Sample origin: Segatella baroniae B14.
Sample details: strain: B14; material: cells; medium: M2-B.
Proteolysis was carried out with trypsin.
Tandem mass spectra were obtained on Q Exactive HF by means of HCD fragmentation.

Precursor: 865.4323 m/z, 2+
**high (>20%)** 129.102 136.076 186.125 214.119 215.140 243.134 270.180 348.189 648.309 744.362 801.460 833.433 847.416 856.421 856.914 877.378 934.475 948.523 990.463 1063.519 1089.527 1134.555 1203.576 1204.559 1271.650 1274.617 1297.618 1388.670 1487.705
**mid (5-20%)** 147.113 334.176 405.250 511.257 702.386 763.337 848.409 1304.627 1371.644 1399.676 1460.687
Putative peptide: VGLYYAETGASMRPSK
Certainty: near certain, 99%
Modifications: none
Elemental formula: C76H120N20O24S
Theoretical neutral mass: 1728.8505 Da
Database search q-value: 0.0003
Protein: 2-dehydro-3-deoxygluconokinase (PBR_1316, D8DWR0)
Position in protein: 86-101
Species: Segatella baroniae
Neutral mass: 1728.850 Da
Matched peaks: 1134.555 -> y11 | 1297.618 -> y12 | 934.475 -> y9 | 1063.519 -> y10 | 833.433 -> y8 | 136.076 -> immonium Y | 856.914 -> precursor-NH3++ | 270.180 -> b3 | 856.421 -> precursor-H2O++ | 129.102 -> a2 | 511.257 -> internal LYYA | 1399.676 -> b13 | 1460.687 -> y13 | 147.113 -> y1 | 334.176 -> internal GLY